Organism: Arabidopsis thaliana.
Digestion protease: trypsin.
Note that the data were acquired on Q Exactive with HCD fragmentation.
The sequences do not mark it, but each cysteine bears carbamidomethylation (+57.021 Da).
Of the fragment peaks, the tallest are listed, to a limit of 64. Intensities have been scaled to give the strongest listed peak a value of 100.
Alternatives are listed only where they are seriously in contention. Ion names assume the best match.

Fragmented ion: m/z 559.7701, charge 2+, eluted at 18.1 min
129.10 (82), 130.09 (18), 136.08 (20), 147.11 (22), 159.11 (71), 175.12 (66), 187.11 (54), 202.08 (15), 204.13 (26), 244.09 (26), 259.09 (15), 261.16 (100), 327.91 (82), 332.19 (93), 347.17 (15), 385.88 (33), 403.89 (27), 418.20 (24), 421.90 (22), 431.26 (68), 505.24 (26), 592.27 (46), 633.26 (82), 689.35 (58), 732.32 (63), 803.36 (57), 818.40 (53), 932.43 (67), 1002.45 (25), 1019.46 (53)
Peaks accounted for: y1+ +K 147.11, y2+ +G 204.13, y3+ +G 261.16, y4+ +A 332.19, y5+ +V 431.26, y7+ +EE 689.35, y8+ +E 818.40, y9+ +N 932.43, y10+ +S 1019.46, b2+ +VS 187.11, y1-H2O+ 129.10, y1-NH3+ 130.09, y10-NH3+ 1002.45, a2+ 159.11, int(SN) 202.08, int(NE) 244.09, int(EE) 259.09
ID: VSNEEEVAGGK - 99%
PTMs: none; Formula: C45H75N13O20; Monoisotopic mass: 1117.5251 Da; Precursor error: +0.5 ppm; Bonds covered: 9 of 10; From protein: Probable methyltransferase PMT14 (At4g18030, Q94EJ6); Protein's organism: Arabidopsis thaliana; Neutral mass: 1117.526 Da